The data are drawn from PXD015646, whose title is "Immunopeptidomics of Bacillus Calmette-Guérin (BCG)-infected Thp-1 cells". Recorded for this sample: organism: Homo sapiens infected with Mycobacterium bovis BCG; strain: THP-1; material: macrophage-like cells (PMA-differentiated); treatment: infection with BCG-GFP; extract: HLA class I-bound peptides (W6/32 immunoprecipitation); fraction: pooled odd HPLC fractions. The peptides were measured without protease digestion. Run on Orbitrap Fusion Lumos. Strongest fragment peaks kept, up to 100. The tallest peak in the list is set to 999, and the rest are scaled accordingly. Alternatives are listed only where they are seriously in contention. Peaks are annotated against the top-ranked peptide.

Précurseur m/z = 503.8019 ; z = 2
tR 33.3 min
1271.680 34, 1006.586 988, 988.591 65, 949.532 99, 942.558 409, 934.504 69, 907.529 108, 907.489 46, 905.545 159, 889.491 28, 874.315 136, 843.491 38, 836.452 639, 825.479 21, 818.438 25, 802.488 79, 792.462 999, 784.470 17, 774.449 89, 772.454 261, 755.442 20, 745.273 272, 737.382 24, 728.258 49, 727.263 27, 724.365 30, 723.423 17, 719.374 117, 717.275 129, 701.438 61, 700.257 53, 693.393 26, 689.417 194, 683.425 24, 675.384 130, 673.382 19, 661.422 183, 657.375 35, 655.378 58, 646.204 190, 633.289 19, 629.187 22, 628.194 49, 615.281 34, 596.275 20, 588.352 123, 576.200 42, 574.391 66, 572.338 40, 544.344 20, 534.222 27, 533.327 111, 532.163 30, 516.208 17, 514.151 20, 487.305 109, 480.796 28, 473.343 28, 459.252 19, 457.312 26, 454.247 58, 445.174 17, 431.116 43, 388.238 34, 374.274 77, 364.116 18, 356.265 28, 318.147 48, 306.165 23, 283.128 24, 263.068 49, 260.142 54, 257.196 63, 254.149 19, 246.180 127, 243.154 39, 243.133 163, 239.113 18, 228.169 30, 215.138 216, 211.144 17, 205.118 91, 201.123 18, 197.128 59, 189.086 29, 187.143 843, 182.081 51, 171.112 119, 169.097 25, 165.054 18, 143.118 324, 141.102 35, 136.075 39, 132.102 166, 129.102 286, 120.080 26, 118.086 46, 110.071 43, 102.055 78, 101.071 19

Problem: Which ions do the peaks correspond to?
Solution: 118.09 y1, 205.12 y2, 306.17 y3, 533.33 y5, 661.42 y6, 792.46 y7, 905.55 y8, 215.14 b2, 701.44 b6, 802.49 b7, 774.45 y7-18, 197.13 b2-18, 683.43 b6-18, 784.47 b7-18, 187.14 a2, 356.27 internal KKV, 388.24 internal MKK, 457.31 internal KKVT, 487.31 internal MKKV

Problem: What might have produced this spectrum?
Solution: TIMKKVTSV (99%)